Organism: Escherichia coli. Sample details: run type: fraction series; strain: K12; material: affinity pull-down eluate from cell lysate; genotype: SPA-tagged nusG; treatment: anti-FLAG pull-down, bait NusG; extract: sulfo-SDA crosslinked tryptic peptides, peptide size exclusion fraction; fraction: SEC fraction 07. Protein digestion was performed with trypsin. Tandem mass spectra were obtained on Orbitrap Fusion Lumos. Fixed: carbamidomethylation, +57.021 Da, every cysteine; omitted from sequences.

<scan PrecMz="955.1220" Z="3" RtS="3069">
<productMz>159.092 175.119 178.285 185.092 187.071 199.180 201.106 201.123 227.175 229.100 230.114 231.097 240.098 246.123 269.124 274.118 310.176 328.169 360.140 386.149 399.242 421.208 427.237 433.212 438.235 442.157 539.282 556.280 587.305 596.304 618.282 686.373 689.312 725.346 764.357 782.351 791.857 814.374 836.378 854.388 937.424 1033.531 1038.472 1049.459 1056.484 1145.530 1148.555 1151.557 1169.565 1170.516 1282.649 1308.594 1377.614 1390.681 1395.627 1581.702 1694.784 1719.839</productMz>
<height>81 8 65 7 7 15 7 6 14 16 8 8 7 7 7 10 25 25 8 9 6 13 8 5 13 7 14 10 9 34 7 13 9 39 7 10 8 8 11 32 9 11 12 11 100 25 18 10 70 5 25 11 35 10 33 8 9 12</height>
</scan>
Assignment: KMPMVVEGSGEYSWLLTTEEGTQYK - 0.99
Mass error: -0.5 ppm | Share of listed intensity explained: 78% | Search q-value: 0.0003 | Neutral mass: 2862.344 Da | Order not fixed by the main ion series: K1-V5, E7-E11, Y24-K25
Fragment ions: 310.176 is y2; 438.235 is y3; 539.282 is y4; 596.304 is y5; 725.346 is y6; 854.388 is y7; 1056.484 is y9; 1169.565 is y10; 1282.649 is y11; 587.305 is b5; 686.373 is b6; 1145.530 is b11; 1308.594 is b12; 1395.627 is b13; 1581.702 is b14; 1694.784 is b15; 421.208 is y3-NH3; 836.378 is y7-H2O; 937.424 is y8-H2O; 1038.472 is y9-H2O; 1151.557 is y10-H2O; 1377.614 is b13-H2O; 689.312 is b13-H2O++; 782.351 is b14-H2O++; 187.071 is internal-EG; 199.180 is internal-LL-CO; 201.106 is internal-MP-CO; 227.175 is internal-LL; 229.100 is internal-MP; 230.114 is internal-TQ; 231.097 is internal-TE; 246.123 is internal-SW-CO; 274.118 is internal-SW; 328.169 is internal-PMV; 360.140 is internal-MPM; 427.237 is internal-PMVV; 556.280 is internal-PMVVE; 159.092 is Imm-W